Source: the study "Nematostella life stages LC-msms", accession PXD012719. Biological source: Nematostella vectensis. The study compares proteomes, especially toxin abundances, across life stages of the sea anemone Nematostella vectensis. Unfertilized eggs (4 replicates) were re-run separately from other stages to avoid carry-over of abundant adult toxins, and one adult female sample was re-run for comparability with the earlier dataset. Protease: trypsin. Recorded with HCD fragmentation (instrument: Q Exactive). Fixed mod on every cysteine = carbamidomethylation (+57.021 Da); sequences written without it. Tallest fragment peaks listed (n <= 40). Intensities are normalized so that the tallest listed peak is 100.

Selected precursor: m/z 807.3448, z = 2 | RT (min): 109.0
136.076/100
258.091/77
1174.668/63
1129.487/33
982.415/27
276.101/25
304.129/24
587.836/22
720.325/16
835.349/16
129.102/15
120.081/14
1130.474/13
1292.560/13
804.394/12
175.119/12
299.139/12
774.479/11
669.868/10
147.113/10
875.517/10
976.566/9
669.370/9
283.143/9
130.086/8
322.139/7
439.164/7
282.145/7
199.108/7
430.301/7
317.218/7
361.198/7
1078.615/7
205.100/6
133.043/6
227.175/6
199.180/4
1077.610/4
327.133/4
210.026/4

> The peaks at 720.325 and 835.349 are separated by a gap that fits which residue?
The gap amounts to 115.024; the matching residue is aspartate (D) at residue mass 115.027.

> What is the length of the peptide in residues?
12 amino acid residues.

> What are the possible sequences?
1) GTYYFFDCQAWR (prob. 99%)

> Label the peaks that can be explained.
120.08: imm(F), 133.04: imm(C(cam)), 136.08: imm(Y), 175.12: y1, 299.14: internal-YY-CO, 304.13: b3-H2O, 322.14: b3, 327.13: internal-YY, 361.20: y2, 720.33: y5, 835.35: y6, 982.42: y7, 1129.49: y8, 1292.56: y9